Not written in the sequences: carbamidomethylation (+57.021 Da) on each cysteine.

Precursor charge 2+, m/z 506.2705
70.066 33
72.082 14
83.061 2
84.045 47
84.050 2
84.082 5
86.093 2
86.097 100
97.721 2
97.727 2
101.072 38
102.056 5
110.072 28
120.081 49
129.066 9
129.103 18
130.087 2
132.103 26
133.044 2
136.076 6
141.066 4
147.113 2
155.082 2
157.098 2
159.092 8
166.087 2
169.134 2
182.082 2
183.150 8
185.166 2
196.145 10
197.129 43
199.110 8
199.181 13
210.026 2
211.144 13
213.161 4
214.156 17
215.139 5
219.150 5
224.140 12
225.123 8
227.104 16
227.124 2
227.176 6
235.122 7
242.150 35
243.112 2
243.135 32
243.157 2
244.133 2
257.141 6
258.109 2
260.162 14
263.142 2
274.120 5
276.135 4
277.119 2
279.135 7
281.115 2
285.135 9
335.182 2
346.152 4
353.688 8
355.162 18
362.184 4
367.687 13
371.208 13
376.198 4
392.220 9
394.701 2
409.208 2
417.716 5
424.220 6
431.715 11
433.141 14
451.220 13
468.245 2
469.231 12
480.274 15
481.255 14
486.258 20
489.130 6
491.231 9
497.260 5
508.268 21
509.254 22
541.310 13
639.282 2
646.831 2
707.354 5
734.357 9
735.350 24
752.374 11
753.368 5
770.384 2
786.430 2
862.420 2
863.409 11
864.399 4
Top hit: QLFHPEQL 0.90
Monoisotopic mass: 1010.5185 Da | Error: +7.8 ppm | Intensity explained: 64% | Cleavage: one end was not made by the enzyme | Residues whose order the peaks leave open: Q1-L2, F3-H4, P5-E6
What each peak is: {"70.066": "imm. P", "84.045": "imm. E-H2O", "86.097": "imm. L/I", "101.072": "a1", "102.056": "imm. E", "110.072": "imm. H", "120.081": "imm. F", "132.103": "y1", "199.110": "int. PE-CO", "214.156": "a2", "224.140": "b2-H2O", "225.123": "b2-NH3", "227.104": "int. PE", "242.150": "b2", "243.135": "y2-NH3", "257.141": "int. FH-CO", "258.109": "int. EQ", "260.162": "y2", "285.135": "int. FH", "355.162": "int. PEQ", "367.687": "b6-H2O 2+", "371.208": "b3-H2O", "431.715": "b7-H2O 2+", "468.245": "y4-H2O", "469.231": "y4-NH3", "486.258": "y4", "497.260": "precursor-H2O 2+", "508.268": "b4-H2O", "509.254": "b4-NH3", "734.357": "b6-H2O", "735.350": "b6-NH3", "752.374": "b6", "770.384": "y6", "862.420": "b7-H2O", "863.409": "b7-NH3"}

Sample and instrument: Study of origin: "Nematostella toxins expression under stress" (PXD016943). In terms of species, the sample is from Nematostella vectensis. Experimental condition: material: whole polyps (3 females pooled); strain: North Carolina population; treatment: control (20 °C, normal conditions). Proteins were subjected to digestion with trypsin. These are HCD spectra acquired on Q Exactive.